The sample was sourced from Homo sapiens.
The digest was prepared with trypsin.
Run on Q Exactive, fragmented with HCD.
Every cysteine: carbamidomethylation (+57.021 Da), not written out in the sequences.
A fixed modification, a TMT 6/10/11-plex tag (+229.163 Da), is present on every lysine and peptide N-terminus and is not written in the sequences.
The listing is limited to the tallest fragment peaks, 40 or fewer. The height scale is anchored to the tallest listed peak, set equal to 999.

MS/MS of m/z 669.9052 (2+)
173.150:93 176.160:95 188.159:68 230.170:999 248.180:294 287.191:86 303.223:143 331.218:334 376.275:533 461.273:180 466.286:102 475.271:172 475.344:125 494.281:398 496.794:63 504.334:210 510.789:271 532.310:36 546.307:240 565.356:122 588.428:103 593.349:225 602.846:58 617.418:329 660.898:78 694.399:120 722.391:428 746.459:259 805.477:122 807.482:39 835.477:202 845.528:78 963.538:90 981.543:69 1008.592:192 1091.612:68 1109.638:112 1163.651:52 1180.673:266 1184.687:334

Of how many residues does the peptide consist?
Its length is 7 residues.

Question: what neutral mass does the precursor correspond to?
A neutral mass of 1337.796 Da follows from (m/z − 1.00728) × 2.

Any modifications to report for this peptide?
No modifications to list.

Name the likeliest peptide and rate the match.
1. TYVELQK	99%

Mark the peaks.
376.28 y1 +K
504.33 y2 +Q
617.42 y3 +L
746.46 y4 +E
845.53 y5 +V
1008.59 y6 +Y
331.22 b1 +T
494.28 b2 +Y
593.35 b3 +V
722.39 b4 +E
835.48 b5 +L
963.54 b6 +Q
303.22 a1
466.29 a2
565.36 a3
694.40 a4
807.48 a5
660.90 precursor-H2O++
230.17 tag ion

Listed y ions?
y1, y2, y3, y4, y5 and y6.

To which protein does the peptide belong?
Heterogeneous nuclear ribonucleoprotein U (HNRNPU, Q00839), residues 653 to 659.

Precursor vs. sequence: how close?
The mass error is -0.1 ppm, as the calculated m/z is 669.9053.

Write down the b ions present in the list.
b1, b2, b3, b4, b5 and b6.